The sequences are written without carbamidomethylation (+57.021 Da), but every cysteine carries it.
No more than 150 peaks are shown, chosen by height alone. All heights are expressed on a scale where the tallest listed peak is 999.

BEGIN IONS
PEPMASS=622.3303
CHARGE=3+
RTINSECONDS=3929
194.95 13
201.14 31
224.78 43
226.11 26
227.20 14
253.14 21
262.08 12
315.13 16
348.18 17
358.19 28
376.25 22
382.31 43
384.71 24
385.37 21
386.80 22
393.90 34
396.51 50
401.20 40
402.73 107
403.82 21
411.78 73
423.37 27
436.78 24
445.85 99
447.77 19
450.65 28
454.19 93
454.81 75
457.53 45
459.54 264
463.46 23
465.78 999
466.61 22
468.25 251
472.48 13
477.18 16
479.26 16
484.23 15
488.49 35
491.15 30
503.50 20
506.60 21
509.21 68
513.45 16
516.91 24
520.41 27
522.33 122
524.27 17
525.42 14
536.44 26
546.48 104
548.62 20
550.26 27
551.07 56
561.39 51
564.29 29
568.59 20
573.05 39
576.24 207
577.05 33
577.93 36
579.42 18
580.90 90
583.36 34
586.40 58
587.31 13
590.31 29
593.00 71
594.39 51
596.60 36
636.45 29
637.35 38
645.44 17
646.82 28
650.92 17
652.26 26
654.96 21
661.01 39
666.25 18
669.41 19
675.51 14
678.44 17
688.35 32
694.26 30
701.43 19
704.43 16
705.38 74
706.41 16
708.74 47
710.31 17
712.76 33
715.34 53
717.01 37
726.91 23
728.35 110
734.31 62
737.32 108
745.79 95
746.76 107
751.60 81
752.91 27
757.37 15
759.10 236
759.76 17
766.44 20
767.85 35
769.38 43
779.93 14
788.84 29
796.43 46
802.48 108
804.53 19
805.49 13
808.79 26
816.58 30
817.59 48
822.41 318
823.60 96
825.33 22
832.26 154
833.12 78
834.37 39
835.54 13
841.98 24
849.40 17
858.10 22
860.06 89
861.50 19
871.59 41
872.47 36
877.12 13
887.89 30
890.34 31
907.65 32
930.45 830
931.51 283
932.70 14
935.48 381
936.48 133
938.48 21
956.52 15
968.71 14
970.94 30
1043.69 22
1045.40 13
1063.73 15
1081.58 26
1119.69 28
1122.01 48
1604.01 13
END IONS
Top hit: IHGVWTQLPQCVAIDK [very high]
Mass error: +1.4 ppm
Intensity explained: 50%
Backbone bonds with an ion: 9 of 15
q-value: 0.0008
Species: Homo sapiens
Fragment annotation:
358.19: y3-NH3
402.73: b7-H2O^2+
465.78: y8^2+
468.25: b8^2+
516.91: b9^2+
522.33: y9^2+
576.24: b5-NH3
577.05: b5-NH3 iso1
580.90: b10^2+
586.40: y10^2+
661.01: b11^2+
688.35: y6-NH3
694.26: b6
705.38: y6
706.41: y6 iso1
737.32: b13-NH3^2+ or b13-H2O^2+
745.79: b13^2+
802.48: b14^2+
822.41: b7
823.60: b7 iso1
860.06: b15^2+
930.45: y8
931.51: y8 iso1
935.48: b8
936.48: b8 iso1

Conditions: The sample was obtained from Homo sapiens. Conditions of this sample: material: blood plasma, immunodepleted of 14 abundant proteins. Digestion was done with trypsin. The spectra come from LTQ Orbitrap Elite, and fragmentation was by CID. Fragment tolerance: 0.5 m/z.